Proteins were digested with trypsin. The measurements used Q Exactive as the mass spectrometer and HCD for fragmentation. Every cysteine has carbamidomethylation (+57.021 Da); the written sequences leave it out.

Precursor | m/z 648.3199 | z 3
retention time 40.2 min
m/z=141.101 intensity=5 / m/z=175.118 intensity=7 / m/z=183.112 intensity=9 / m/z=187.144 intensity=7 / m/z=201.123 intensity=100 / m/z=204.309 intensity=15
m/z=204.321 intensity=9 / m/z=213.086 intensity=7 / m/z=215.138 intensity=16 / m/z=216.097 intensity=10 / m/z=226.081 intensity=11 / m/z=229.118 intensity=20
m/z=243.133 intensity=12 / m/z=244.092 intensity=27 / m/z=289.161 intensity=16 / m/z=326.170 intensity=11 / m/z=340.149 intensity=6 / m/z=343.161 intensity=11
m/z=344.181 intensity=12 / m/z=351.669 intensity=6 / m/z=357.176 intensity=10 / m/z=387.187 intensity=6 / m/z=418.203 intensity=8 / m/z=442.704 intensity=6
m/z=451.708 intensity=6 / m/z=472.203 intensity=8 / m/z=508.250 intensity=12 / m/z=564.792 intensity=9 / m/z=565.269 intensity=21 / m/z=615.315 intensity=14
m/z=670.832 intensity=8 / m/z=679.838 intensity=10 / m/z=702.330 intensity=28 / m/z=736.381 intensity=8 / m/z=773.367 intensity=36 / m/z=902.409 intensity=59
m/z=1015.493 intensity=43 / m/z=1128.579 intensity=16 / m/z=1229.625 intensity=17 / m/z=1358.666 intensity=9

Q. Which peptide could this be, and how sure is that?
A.
- DLNELQ[+0.9840]TLIEAHFENR [99%]

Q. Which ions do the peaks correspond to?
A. 175.118 -> y1, 289.161 -> y2, 418.203 -> y3, 565.269 -> y4, 702.330 -> y5, 351.669 -> y5(2+), 773.367 -> y6, 387.187 -> y6(2+), 902.409 -> y7, 451.708 -> y7(2+), 1015.493 -> y8, 508.250 -> y8(2+), 1128.579 -> y9, 564.792 -> y9(2+), 1229.625 -> y10, 615.315 -> y10(2+), 1358.666 -> y11, 679.838 -> y11(2+), 736.381 -> y12(2+), 229.118 -> b2, 343.161 -> b3, 472.203 -> b4, 442.704 -> y7-H2O(2+), 670.832 -> y11-H2O(2+), 201.123 -> a2, 187.144 -> TL-CO internal, 215.138 -> TL internal, 216.097 -> NE-CO internal, 226.081 -> NE-H2O internal, 243.133 -> EL internal, 244.092 -> NE internal, 326.170 -> LQ[+0.9840]T-H2O internal, 344.181 -> LQ[+0.9840]T internal, 357.176 -> LNE internal